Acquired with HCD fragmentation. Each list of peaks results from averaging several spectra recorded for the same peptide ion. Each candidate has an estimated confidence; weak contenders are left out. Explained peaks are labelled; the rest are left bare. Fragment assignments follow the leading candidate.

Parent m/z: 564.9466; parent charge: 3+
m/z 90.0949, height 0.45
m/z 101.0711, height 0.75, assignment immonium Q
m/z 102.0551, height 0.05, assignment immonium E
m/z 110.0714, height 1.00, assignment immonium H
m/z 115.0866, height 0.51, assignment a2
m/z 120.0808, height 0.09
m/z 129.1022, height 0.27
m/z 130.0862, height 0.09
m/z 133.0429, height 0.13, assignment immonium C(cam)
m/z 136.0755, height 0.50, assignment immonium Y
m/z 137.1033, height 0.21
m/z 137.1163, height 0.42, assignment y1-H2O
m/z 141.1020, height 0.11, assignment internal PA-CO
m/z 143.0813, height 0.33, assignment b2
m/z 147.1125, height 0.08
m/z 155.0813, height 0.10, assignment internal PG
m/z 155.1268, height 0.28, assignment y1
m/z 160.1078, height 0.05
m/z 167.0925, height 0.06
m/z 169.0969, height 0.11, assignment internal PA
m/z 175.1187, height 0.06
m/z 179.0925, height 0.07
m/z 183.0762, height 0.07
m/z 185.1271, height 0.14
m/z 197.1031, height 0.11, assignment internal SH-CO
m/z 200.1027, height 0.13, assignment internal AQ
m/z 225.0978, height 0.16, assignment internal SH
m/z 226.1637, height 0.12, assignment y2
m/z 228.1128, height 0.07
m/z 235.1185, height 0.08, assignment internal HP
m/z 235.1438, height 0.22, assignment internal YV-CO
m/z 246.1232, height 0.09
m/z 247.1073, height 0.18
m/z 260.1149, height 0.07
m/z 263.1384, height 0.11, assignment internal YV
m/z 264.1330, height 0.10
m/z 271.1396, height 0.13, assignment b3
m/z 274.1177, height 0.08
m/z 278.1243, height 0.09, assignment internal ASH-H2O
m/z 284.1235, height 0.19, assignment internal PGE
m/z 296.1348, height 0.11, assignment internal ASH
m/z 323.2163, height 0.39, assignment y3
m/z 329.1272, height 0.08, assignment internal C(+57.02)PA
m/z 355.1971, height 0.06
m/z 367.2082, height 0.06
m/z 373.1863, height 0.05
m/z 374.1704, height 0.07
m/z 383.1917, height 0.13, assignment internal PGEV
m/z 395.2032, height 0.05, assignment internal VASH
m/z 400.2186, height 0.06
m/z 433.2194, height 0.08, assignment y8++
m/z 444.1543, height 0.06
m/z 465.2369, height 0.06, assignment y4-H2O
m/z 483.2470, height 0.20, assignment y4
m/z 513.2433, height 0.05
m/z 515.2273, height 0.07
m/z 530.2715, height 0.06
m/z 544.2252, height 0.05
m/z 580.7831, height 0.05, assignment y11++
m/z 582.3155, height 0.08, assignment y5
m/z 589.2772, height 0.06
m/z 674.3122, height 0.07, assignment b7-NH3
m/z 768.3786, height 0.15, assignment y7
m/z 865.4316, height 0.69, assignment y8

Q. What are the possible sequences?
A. AAQYVASHPGEVC(+57.02)PAK(+8.01)
Match probability: 99%
Not ruled out: nothing close

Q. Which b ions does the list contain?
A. b2 and b3.

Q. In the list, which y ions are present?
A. y1, y2, y3, y4, y5, y7, y8 and y11.